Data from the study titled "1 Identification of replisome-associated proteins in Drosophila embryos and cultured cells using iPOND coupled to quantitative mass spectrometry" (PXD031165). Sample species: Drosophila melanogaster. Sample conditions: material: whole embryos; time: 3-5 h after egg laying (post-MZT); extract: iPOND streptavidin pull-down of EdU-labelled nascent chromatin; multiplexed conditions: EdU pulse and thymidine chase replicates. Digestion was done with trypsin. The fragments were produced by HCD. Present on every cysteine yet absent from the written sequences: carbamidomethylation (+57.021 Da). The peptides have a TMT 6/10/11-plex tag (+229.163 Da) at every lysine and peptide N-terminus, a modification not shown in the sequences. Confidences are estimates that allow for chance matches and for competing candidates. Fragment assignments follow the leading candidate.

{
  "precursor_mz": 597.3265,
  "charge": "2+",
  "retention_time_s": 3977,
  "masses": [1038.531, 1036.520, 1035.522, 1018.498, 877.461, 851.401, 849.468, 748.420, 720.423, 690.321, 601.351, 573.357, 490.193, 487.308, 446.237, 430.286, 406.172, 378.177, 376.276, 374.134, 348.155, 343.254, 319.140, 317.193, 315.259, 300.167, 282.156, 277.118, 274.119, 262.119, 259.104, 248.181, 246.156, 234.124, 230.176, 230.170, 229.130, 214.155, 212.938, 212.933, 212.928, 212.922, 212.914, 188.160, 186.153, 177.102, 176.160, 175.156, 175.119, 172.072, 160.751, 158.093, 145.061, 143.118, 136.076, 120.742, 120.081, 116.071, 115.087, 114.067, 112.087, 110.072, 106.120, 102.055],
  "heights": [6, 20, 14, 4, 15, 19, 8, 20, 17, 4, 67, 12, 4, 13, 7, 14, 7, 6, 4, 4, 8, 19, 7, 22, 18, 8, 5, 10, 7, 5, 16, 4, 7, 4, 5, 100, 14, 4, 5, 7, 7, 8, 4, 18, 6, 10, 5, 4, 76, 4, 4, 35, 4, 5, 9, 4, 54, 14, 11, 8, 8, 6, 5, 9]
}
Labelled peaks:
- 102.06: E immonium
- 112.09: R-NH3 immonium
- 120.08: F immonium
- 145.06: int. SG
- 158.09: y(1)-NH3
- 172.07: int. GN
- 175.12: y(1)
- 229.13: y(2)-NH3
- 230.17: intact tag
- 234.12: int. NF-CO
- 246.16: y(2)
- 259.10: int. SGN
- 262.12: int. NF
- 277.12: int. FE
- 300.17: y(3)-NH3
- 315.26: a(1)
- 317.19: y(3)
- 319.14: int. GNF
- 343.25: b(1)
- 348.16: int. FEA
- 406.17: int. SGNF
- 430.29: b(2)
- 446.24: y(4)
- 487.31: b(3)
- 573.36: a(4)
- 601.35: b(4)
- 690.32: y(6)-NH3
- 720.42: a(5)
- 748.42: b(5)
- 849.47: a(6)
- 851.40: y(8)
- 877.46: b(6)
First choice: LSGNFEAAR
P(correct): 99%
Not ruled out: none found
PTMs: only the fixed ones
Theoretical neutral mass: 1192.6403 Da
Mass error: -1.6 ppm
Share of listed intensity explained: 74%
Bond coverage: 8 of 8
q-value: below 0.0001
Source protein: G2/mitotic-specific cyclin-B3 (CycB3, Q9I7I0)
Location: 241-249
Taxon: Drosophila melanogaster
Observed mass: 1192.638 Da
Residues whose order the peaks leave open: none